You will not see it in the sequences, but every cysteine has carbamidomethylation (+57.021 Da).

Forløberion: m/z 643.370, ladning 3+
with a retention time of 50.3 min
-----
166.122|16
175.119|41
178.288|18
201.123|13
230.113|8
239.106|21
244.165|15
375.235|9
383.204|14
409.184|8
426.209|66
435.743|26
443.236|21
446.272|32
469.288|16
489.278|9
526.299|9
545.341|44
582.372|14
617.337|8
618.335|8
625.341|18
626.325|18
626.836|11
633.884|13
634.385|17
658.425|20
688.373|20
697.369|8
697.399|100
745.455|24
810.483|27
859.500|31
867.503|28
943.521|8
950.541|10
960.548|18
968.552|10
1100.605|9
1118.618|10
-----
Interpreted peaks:
175.119,y1
201.123,int(SL)
375.235,y3
446.272,y4
469.288,b5
526.299,b11-H2O 2+
545.341,y5
582.372,b6
626.836,b13-H2O 2+
658.425,y6
697.399,b7
745.455,y7
810.483,b8
859.500,y8
867.503,b9
943.521,y9-NH3
950.541,b10-H2O
960.548,y9
968.552,b10
1100.605,y11-H2O
1118.618,y11
Interpretation: RLAAGIDLGTTNSLVATVR 99%
PTMs: none
Molecular formula: C82H146N26O27
Theoretical neutral mass: 1927.0851 Da
Share of listed intensity explained: 59%
Bonds covered: 13 of 18
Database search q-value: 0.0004
Source protein: Chaperone protein HscA (hscA, P0A6Z2)

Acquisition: Sample origin: Escherichia coli. The study develops and validates false-discovery-rate estimation for protein-protein interactions identified by crosslinking mass spectrometry in E. coli. In this dataset, complexes affinity-purified from E. coli K12 strains with endogenously SPA-tagged RpoB, NusG or YacL were crosslinked with the photoactivatable crosslinker sulfo-SDA. Crosslinked peptides were separated by size exclusion and acquired per fraction in duplicate injections to map the binding site of YacL on RNA polymerase. Sample conditions: run type: fraction series; strain: K12; material: affinity pull-down eluate from cell lysate; genotype: SPA-tagged yacL; treatment: anti-FLAG pull-down, bait YacL; extract: sulfo-SDA crosslinked tryptic peptides, peptide size exclusion fraction; fraction: SEC fraction 09. The peptides come from proteins digested with trypsin. Instrument | Orbitrap Fusion Lumos.